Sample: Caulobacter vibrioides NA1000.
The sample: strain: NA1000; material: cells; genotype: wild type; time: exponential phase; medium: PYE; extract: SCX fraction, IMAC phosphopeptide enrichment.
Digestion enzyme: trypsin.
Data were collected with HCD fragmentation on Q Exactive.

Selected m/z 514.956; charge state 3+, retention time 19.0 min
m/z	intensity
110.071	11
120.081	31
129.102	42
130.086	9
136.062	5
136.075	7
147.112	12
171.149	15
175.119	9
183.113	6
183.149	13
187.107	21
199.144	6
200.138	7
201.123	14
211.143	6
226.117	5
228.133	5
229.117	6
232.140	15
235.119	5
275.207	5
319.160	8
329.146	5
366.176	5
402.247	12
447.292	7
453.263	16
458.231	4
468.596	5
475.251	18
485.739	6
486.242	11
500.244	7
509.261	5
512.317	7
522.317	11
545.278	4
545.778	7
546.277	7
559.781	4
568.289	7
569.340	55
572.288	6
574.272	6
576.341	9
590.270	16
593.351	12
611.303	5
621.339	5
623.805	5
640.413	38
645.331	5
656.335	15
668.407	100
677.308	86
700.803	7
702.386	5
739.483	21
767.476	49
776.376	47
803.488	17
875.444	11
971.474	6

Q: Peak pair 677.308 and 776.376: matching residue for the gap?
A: Measured gap 99.068 versus residue mass 99.068: a match to valine (V).

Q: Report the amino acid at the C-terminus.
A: Lysine, symbol K.

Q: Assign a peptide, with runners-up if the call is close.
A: RILEGVVVSDK[+27.9949]GDK - 90%

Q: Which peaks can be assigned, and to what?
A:
| m/z | ion |
|---|---|
| 147.112 | y(1)+ |
| 319.160 | y(3)+ |
| 475.251 | y(4)+ |
| 677.308 | y(6)+ |
| 776.376 | y(7)+ |
| 875.444 | y(8)+ |
| 512.317 | b(4)+ |
| 569.340 | b(5)+ |
| 668.407 | b(6)+ |
| 767.476 | b(7)+ |
| 129.102 | y(1)-H2O+ |
| 130.086 | y(1)-NH3+ |
| 640.413 | a(6)+ |
| 739.483 | a(7)+ |
| 171.149 | internal VV-CO |
| 187.107 | internal VS |
| 199.144 | internal VV |
| 329.146 | internal DK[+27.9949]G |